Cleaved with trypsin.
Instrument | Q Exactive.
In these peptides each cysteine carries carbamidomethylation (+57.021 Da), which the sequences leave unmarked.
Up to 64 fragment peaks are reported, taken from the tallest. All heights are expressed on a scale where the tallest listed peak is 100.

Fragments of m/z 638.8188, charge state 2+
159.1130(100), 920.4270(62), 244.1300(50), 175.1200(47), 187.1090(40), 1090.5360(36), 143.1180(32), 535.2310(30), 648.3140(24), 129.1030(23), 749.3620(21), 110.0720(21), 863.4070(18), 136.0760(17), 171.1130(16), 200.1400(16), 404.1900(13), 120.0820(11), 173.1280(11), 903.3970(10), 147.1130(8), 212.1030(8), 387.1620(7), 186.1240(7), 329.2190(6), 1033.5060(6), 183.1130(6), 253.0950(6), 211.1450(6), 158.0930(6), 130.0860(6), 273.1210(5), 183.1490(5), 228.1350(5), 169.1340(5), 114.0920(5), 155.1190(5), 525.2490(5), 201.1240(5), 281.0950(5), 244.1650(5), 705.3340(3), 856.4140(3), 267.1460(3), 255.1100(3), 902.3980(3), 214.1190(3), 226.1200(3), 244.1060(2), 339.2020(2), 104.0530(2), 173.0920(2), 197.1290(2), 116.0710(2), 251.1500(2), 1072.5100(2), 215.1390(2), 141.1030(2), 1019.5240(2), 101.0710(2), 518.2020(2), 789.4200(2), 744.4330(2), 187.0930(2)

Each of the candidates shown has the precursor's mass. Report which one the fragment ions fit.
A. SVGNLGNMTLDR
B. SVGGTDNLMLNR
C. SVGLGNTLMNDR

C; SVGLGNTLMNDR. Matching the b and y ions to the spectrum gives 6 for A, 5 for B and 11 for C.

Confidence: almost certain
Peaks accounted for:
mz,ion
175.1200,y1
404.1900,y3
535.2310,y4
648.3140,y5
749.3620,y6
863.4070,y7
920.4270,y8
1033.5060,y9
1090.5360,y10
187.1090,b2
244.1300,b3
158.0930,y1-NH3
273.1210,y2-NH3
387.1620,y3-NH3
518.2020,y4-NH3
903.3970,y8-NH3
226.1200,b3-H2O
339.2020,b4-H2O
159.1130,a2
143.1180,int GL-CO
171.1130,int GL
197.1290,int TL-H2O
215.1390,int TL
228.1350,int GLG
104.0530,M immonium